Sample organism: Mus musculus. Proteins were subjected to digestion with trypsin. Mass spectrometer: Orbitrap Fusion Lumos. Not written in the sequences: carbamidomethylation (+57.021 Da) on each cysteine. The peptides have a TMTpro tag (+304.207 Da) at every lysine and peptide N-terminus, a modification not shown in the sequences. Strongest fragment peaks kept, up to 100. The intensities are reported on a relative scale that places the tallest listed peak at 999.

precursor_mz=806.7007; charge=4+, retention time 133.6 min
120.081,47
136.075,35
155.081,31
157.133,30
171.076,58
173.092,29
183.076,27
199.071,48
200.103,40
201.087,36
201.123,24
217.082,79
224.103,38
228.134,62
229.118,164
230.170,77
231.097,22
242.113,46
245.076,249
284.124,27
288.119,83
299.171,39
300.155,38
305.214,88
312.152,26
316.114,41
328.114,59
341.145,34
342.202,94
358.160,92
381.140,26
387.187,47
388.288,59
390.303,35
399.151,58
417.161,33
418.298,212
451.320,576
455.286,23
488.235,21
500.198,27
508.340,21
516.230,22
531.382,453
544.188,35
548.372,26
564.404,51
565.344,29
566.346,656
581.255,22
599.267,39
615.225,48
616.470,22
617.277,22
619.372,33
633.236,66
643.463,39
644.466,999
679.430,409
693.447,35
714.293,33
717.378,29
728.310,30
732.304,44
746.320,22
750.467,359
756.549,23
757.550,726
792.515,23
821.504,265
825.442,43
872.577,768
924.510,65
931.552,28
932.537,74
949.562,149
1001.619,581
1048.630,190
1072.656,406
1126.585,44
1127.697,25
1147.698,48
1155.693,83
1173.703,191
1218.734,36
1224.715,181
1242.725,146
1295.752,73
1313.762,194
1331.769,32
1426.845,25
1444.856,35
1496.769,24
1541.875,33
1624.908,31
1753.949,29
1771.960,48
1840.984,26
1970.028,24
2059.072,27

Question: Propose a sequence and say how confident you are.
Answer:
1. ILLLDEATSALDTESEAVVQAALDK - 99%

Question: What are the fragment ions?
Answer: 155.081 [int. AT-H2O]; 173.092 [int. AT]; 183.076 [int. EA-H2O]; 199.071 [int. DT-H2O]; 200.103 [int. QA]; 201.087 [int. EA]; 201.123 [int. LD-CO]; 217.082 [int. DT]; 228.134 [int. VQ]; 229.118 [int. LD]; 231.097 [int. TE]; 245.076 [int. DE]; 288.119 [int. SEA]; 299.171 [int. VQA]; 300.155 [int. ALD]; 305.214 [cleaved tag]; 316.114 [int. DEA]; 342.202 [int. LLD]; 358.160 [int. LDE]; 387.187 [int. SALD]; 390.303 [a(1)]; 417.161 [int. DEAT]; 418.298 [b(1)]; 451.320 [y(1)]; 455.286 [int. LLLD]; 531.382 [b(2)]; 565.344 [y(8)-H2O 2+]; 566.346 [y(2)]; 616.470 [a(3)]; 644.466 [b(3)]; 679.430 [y(3)]; 750.467 [y(4)]; 757.550 [b(4)]; 821.504 [y(5)]; 872.577 [b(5)]; 931.552 [y(6)-H2O]; 932.537 [y(6)-NH3]; 949.562 [y(6)]; 1001.619 [b(6)]; 1048.630 [y(7)]; 1072.656 [b(7)]; 1147.698 [y(8)]; 1155.693 [b(8)-H2O]; 1173.703 [b(8)]; 1218.734 [y(9)]; 1242.725 [b(9)-H2O]; 1313.762 [b(10)-H2O]; 1331.769 [b(10)]; 1426.845 [b(11)-H2O]; 1444.856 [b(11)]; 1541.875 [b(12)-H2O]; 1771.960 [b(14)-H2O]; 2059.072 [b(17)-H2O]

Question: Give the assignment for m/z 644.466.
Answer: Peak m/z 644.466 -> b(3): the first 3 residues (ILL), charge 1+.

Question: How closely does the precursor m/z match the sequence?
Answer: Computed m/z 806.7006, giving +0.2 ppm error.

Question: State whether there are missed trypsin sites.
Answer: None.

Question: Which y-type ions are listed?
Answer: y1, y2, y3, y4, y5, y6, y7, y8 and y9.